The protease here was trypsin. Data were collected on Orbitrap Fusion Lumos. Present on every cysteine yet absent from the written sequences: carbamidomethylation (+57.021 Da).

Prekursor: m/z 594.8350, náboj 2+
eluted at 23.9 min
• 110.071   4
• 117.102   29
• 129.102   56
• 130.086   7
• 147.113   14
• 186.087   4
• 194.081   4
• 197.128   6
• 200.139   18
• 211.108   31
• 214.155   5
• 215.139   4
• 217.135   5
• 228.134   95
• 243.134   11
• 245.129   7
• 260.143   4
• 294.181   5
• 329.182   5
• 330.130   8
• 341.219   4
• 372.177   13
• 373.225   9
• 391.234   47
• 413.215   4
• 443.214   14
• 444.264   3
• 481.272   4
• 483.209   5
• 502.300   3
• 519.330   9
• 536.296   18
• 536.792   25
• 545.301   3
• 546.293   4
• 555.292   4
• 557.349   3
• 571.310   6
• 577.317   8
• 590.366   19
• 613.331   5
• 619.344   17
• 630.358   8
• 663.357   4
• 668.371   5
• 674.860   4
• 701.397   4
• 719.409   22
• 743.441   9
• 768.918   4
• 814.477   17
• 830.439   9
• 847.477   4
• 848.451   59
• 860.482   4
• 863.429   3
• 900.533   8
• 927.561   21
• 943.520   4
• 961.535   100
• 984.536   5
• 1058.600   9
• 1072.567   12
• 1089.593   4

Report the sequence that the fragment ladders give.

The precursor, m/z 594.8350 with charge state 2+, has neutral mass 1187.655 Da.

Take water plus a proton (19.018) as the start and read the y series from the C-terminus:
y1 147.113: +128.095 = K
y2 294.181: +147.068 = F
y3 391.234: +97.053 = P
y4 519.330: +128.096 = K
y5 590.366: +71.036 = A
y6 719.409: +129.043 = E
y7 848.451: +129.042 = E
y8 961.535: +113.084 = L/I
y9 1089.593: +128.058 = Q
Delta (MH+ - last y): 99.07 = V

Stepping through the b ions from the N-terminus, beginning from a proton (1.007):
b2 228.134: +227.127 = a mass that would fit A + R, or L/I + N, or Q + V
b3 341.219: +113.085 = L/I

Peptide: VQIEEAKPFK | calculated mass: 1187.655 Da. The steps do not tell L from I, so the letters chosen there are not shown by the ladders.

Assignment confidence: confident
Annotated peaks: 129.102: y1-H2O, 130.086: y1-NH3, 147.113: y1, 200.139: a2, 211.108: b2-NH3, 215.139: int(IE-CO), 217.135: int(PF-CO), 228.134: b2, 243.134: int(IE), 245.129: int(PF), 294.181: y2, 329.182: int(EAK), 330.130: int(EEA), 341.219: b3, 372.177: int(IEE), 373.225: y3-H2O, 391.234: y3, 443.214: int(IEEA), 444.264: int(AKPF), 481.272: y8 2+, 502.300: y4-NH3, 519.330: y4, 536.296: y9-H2O 2+, 536.792: y9-NH3 2+, 545.301: y9 2+, 590.366: y5, 701.397: y6-H2O, 719.409: y6, 830.439: y7-H2O, 848.451: y7, 943.520: y8-H2O, 961.535: y8, 1072.567: y9-NH3, 1089.593: y9